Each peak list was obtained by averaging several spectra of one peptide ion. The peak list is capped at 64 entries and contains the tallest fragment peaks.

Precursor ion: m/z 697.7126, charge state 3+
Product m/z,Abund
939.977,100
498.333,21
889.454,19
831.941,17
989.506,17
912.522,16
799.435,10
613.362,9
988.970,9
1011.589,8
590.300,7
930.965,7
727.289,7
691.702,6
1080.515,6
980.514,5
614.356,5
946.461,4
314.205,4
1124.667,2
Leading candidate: LVTDGTENHLVLWDLRPL
Probability: 0.99
Modified residues: none | Matched intensity: 93% | Residues the ladder does not order: G5-H9, L15-P17
Fragment assignments: 314.21 b3 | 498.33 y4 | 590.30 b11++ | 613.36 y5 | 614.36 y5 M+1 | 691.70 precursor-H2O+++ | 799.44 y6 | 831.94 y14++ | 889.45 y15++ | 912.52 y7 | 930.97 y16-H2O++ | 939.98 y16++ | 980.51 b17++ | 989.51 y17++ | 1011.59 y8 | 1080.52 b10 | 1124.67 y9

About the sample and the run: Sampled organism(s): Zea mays. These are CID spectra.